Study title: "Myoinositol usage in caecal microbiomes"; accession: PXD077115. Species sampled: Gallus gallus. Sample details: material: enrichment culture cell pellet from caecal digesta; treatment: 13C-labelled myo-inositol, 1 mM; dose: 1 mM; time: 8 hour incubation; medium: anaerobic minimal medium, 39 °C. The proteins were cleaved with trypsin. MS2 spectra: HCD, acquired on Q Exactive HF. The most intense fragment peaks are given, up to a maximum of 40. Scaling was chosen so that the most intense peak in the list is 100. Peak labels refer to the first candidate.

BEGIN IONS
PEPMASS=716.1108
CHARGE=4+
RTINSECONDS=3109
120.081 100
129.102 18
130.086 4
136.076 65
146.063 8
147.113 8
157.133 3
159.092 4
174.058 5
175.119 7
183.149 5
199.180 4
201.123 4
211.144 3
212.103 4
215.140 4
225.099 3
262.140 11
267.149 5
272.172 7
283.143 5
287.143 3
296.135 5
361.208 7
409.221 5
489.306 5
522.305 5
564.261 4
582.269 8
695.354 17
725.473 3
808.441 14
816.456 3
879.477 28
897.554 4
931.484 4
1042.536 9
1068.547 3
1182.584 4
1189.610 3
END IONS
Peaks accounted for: 147.11 is y1+ +K, 262.14 is y2+ +D, 361.21 is y3+ +V, 489.31 is y4+ +K, 816.46 is y7+ +QAQ, 931.48 is y8+ +D, 1068.55 is y9+ +H, 1182.58 is y10+ +N, 174.06 is b1+ +(ac)-M, 287.14 is b2+ +I, 582.27 is b5+ +ASH, 695.35 is b6+ +L, 808.44 is b7+ +L, 879.48 is b8+ +A, 1042.54 is b9+ +Y, 1189.61 is b10+ +F, 129.10 is y1-H2O+, 130.09 is y1-NH3+, 564.26 is b5-H2O+, 146.06 is a1+, 225.10 is int. SH, 296.14 is int. ASH, 409.22 is int. IASH, 120.08 is Imm-F, 136.08 is Imm-Y
Top candidate: (ac)-MIASHLLAYFFTELNHDQAQKVDK
Est. probability: 0.99
Modifications: acetylation on the N-terminus | Chemical formula: C130H197N33O38S | Bond coverage: 16 of 23 | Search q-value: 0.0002 | From protein: Hexokinase-2 (HK2, A0A8V0ZGN4) | Species: Gallus gallus | Neutral mass: 2860.414 Da | Order not fixed by the main ion series: A3-H5, F11-L14, Q18-Q20